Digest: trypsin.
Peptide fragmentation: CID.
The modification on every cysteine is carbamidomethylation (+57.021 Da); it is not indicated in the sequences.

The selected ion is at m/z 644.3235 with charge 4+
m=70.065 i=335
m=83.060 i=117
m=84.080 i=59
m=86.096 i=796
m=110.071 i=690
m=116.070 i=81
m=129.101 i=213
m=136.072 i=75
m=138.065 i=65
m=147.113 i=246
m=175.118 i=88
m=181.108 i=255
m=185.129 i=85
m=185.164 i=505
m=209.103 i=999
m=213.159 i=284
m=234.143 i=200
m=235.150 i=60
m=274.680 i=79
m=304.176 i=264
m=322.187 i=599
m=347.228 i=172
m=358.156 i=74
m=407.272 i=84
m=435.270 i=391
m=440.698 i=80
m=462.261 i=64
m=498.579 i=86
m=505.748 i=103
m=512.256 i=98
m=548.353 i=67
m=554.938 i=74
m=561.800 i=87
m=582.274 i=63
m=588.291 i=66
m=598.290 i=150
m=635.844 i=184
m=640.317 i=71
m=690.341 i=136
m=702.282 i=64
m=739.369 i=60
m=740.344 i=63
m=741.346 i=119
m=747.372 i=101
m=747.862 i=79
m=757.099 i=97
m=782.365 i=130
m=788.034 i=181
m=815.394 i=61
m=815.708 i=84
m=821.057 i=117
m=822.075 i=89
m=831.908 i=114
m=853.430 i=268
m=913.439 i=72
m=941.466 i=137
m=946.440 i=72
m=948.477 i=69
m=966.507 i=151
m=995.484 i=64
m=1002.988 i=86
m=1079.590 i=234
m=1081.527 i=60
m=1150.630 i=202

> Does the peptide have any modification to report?
None.

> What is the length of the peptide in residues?
Its length is 22 residues.

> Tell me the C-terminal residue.
Arginine [R].

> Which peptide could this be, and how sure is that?
IVYGHLDDPANQEVERGETYLR (good, 90%)

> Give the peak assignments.
175.118  y1
512.256  y8^2
561.800  y9^2
690.341  y11^2
747.372  y12^2
498.579  y12^3
946.440  y16^2
1002.988  y17^2
788.034  y20^3
821.057  y21^3
213.159  b2
913.439  b8
505.748  b9^2
1081.527  b10
598.290  b11^2
185.164  a2
70.065  immonium P
86.096  immonium L/I
110.071  immonium H
Probable second peptide in the scan: HALIIYDDLSK, charge 2, m/z 644.35; its peaks: y1 147.113, b2 209.103, y2 234.143, b3 322.187, y3 347.228, b4 435.270, b5 548.353, y6 740.344, y7 853.430, b8 941.466, y8 966.507, y9 1079.590, y10 1150.630